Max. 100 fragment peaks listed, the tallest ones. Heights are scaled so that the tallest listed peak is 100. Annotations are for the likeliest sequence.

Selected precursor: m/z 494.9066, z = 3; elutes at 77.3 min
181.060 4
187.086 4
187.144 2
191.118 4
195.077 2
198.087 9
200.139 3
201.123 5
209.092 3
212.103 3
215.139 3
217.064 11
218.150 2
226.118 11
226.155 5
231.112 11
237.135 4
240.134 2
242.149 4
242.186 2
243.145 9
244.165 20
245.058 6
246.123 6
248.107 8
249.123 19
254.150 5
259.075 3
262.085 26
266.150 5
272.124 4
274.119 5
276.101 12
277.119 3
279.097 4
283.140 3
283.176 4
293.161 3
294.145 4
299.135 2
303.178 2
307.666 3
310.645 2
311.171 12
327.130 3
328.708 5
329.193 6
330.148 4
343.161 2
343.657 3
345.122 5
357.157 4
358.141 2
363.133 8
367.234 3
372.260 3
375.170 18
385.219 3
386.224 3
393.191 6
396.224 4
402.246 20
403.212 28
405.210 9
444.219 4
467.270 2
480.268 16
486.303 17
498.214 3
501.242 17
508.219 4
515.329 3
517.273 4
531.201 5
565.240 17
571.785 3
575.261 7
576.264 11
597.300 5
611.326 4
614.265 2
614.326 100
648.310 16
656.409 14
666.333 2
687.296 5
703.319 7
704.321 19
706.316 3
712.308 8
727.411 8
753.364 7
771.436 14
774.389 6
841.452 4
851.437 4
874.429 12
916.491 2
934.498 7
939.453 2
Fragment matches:
244.165,y2
372.260,y3
486.303,y4
656.409,y6
328.708,y6^2
771.436,y7
386.224,y7^2
934.498,y8
276.101,b2
363.133,b3
226.155,y2-H2O
916.491,y8-H2O
212.103,b2-CH4SO
259.075,b2-NH3
299.135,b3-CH4SO
345.122,b3-H2O
531.201,b4-H2O
248.107,a2
Match: M[+15.9949]QSWYDGLNKPK, probability 99%
Modifications: oxidation on M1
Elemental formula: C66H99N17O20S
Calculated monoisotopic mass: 1481.6973 Da
Bond coverage: 8 of 11
Source protein: CrtK protein (crtK-1, Q8KEI1)
Position in protein: 1-12
Organism: Chlorobaculum tepidum
Observed mass: 1481.698 Da
Order not shown by the fragments: M1-Q2, G7-L8, P11-K12

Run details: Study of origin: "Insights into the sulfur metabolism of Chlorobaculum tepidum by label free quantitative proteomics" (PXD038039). Material from Chlorobaculum tepidum TLS was analysed. Recorded for this sample: material: whole cell lysate; time: 40 hours post incubation. The digestion used trypsin. Fragmentation method: HCD.